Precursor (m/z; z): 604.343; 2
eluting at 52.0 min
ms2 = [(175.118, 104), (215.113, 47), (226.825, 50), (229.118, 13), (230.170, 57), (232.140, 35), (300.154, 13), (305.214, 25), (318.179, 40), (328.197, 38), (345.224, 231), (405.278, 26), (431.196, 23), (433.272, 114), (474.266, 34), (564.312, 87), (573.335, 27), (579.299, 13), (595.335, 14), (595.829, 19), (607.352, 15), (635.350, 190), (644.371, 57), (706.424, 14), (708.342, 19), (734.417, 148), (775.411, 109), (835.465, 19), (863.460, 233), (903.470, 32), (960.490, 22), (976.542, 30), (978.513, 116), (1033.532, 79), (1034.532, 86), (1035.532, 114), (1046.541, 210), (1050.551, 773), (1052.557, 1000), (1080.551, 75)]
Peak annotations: 175.118 [y1 +R], 232.140 [y2 +G], 345.224 [y3 +I], 474.266 [y4 +E], 573.335 [y5 +V], 644.371 [y6 +A], 775.411 [y7 +M], 433.272 [b1 +(tmtpro)-Q], 564.312 [b2 +M], 635.350 [b3 +A], 734.417 [b4 +V], 863.460 [b5 +E], 976.542 [b6 +I], 215.113 [y2-NH3], 328.197 [y3-NH3], 405.278 [a1], 607.352 [a3], 706.424 [a4], 835.465 [a5], 595.335 [prec-H2O^2], 595.829 [prec-NH3^2], 300.154 [internal-AVE], 431.196 [internal-MAVE], 305.214 [whole tag]
Proposed peptide: (tmtpro)-QMAVEIGR, 0.99
PTMs: a TMTpro tag on the N-terminus; Chemical formula: C45[13C]7H91N13[15N]2O15S; Share of listed intensity explained: 38%; Bonds covered: 7 of 7; Observed mass: 1206.671 Da

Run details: The peptides result from digestion with trypsin. Measured on Orbitrap Fusion Lumos.